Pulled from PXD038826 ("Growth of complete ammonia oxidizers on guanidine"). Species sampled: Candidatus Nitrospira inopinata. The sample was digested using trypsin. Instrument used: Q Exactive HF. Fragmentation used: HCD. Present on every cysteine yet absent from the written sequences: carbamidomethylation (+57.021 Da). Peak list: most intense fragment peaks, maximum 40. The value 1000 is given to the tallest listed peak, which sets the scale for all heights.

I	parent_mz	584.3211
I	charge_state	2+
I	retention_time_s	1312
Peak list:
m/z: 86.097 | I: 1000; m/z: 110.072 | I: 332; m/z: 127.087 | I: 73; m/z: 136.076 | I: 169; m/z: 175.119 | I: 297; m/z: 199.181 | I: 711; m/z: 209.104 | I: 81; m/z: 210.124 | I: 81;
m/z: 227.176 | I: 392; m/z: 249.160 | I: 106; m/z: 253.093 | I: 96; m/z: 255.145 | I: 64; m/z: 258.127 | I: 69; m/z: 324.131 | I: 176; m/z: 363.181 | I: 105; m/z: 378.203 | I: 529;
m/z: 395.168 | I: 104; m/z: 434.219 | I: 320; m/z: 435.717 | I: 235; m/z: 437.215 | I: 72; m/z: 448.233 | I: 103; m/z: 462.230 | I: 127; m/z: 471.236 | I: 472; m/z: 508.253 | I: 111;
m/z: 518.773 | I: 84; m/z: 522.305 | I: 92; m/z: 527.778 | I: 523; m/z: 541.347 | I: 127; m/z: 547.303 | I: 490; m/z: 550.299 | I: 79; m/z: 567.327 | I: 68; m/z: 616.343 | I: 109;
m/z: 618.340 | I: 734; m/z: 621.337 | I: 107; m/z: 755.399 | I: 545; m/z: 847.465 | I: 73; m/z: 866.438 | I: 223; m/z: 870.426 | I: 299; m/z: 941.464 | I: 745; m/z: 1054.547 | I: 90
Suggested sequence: ILADHAIAGMR (99%)
PTMs: none
Calculated mass: 1166.6230 Da
Matched intensity: 87%
Bonds covered: 9 of 10
Source protein: Proline--tRNA ligase (proS, A0A0S4KUS5)
Precursor neutral mass: 1166.628 Da
Annotated peaks:
86.097	L/I immonium
941.464	y9
618.340	y6
199.181	a2
755.399	y7
378.203	y7 2+
527.778	y10 2+
547.303	y5
471.236	y9 2+
227.176	b2
110.072	H immonium
434.219	y4
870.426	y8
175.119	y1
435.717	y8 2+
324.131	int(ADH)
462.230	y9-H2O 2+
621.337	b6
363.181	y3
395.168	int(ADHA)
253.093	int(DH)
522.305	a5
1054.547	y10
518.773	y10-H2O 2+
209.104	int(HA)
550.299	b5
437.215	int(LADH)